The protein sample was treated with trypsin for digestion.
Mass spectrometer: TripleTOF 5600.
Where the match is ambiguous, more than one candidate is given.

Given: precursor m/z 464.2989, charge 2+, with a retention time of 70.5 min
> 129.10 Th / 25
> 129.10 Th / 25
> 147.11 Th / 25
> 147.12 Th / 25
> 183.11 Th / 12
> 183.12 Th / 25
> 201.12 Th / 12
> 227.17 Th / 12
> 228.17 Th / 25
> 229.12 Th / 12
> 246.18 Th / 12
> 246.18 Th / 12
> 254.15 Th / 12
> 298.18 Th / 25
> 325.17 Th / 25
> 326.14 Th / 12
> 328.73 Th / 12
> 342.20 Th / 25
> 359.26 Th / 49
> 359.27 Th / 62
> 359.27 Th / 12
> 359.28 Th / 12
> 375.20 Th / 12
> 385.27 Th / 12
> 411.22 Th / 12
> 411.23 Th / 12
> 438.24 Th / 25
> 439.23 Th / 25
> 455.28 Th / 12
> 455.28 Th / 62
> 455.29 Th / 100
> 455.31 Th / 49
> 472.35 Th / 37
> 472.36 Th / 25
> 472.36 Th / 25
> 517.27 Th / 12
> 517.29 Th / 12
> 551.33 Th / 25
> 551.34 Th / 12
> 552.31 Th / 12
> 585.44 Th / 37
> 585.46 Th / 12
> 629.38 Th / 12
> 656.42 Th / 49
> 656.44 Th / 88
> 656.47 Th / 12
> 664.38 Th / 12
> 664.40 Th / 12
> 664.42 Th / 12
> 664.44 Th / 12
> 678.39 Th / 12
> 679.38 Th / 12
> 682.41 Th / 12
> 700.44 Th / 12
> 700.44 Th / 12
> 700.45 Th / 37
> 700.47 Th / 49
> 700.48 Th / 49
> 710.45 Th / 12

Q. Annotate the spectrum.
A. 147.11 -> y1 +K | 246.18 -> y2 +V | 359.27 -> y3 +L | 472.35 -> y4 +L | 585.44 -> y5 +L | 700.47 -> y6 +D | 682.41 -> b6 | 129.10 -> y1-H2O | 228.17 -> y2-H2O | 438.24 -> b4-H2O | 439.23 -> b4-NH3 | 551.33 -> b5-H2O | 552.31 -> b5-NH3 | 664.40 -> b6-H2O | 455.29 -> parent-H2O++ | 342.20 -> int. DLL

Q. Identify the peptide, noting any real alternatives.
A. QVDLLLVK
Probability correct: 0.99

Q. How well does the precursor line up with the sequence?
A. The calculated value is m/z 464.2973, and the resulting error is +3.4 ppm.

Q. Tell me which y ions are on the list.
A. y1, y2, y3, y4, y5 and y6.

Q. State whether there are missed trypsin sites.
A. The peptide contains none.